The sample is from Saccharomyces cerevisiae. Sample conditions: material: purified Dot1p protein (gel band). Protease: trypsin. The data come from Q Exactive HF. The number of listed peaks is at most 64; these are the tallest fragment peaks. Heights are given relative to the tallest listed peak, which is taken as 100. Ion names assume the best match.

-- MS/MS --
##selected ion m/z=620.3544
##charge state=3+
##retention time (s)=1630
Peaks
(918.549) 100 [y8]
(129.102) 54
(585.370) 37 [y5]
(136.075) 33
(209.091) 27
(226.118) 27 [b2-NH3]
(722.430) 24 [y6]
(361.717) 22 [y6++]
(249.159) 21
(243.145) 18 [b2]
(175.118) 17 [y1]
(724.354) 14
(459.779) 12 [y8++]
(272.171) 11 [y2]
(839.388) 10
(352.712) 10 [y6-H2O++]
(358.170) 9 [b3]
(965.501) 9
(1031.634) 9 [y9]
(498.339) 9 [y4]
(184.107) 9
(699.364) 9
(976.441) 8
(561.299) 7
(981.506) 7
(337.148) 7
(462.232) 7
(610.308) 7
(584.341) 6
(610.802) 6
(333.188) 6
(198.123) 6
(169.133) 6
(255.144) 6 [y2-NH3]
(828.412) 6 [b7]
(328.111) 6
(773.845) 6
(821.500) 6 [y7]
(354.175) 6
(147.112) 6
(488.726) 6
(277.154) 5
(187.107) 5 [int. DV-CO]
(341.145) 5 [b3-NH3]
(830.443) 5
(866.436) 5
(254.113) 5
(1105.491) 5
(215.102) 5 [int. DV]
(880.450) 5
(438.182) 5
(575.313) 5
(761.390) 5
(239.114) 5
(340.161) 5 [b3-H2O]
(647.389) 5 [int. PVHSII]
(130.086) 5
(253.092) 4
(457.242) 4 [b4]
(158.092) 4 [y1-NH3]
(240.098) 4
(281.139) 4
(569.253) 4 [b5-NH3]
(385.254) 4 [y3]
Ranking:
1) NKDVENKIPVHSIIPR, probability 99%
Mods: none; Theoretical neutral mass: 1858.0425 Da; Backbone bonds with an ion: 12 of 15; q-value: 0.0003; Source protein: Ubiquitin carboxyl-terminal hydrolase 3 (UBP3, Q01477); Protein positions: 445-460; Protein's organism: Saccharomyces cerevisiae; Measured neutral mass: 1858.041 Da